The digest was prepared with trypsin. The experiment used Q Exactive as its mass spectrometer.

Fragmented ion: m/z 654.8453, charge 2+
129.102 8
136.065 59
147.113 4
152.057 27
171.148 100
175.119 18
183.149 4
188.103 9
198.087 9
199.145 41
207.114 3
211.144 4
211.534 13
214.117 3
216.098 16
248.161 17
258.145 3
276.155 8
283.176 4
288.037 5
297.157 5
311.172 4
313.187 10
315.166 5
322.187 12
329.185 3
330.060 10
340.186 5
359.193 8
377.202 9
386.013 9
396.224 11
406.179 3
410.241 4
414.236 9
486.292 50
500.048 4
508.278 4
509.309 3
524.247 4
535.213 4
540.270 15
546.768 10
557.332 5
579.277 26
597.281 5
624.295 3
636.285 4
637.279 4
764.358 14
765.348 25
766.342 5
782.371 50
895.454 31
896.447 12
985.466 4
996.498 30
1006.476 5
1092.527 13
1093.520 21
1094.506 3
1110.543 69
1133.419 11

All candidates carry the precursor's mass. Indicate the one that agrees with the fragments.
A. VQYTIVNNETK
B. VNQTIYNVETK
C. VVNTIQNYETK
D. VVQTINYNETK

Choice C (VVNTIQNYETK).

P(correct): 99%
Fragment annotation:
a2 171.148
y9 1110.543
y6 782.371
b2 199.145
y7 895.454
y8 996.498
y6-NH3 765.348
y9-NH3 1093.520
y2 248.161
NT internal 216.098
y4 540.270
y6-H2O 764.358
y9-H2O 1092.527
b4-H2O 396.224
y9-H2O++ 546.768
b3 313.187
NT-CO internal 188.103
y3 377.202
NT-H2O internal 198.087
b4 414.236
y1-H2O 129.102
y3-H2O 359.193
VNT internal 315.166
VNT-H2O internal 297.157
y1 147.113
y5-NH3 637.279
QNYE internal 535.213
VN internal 214.117
b5-H2O 509.309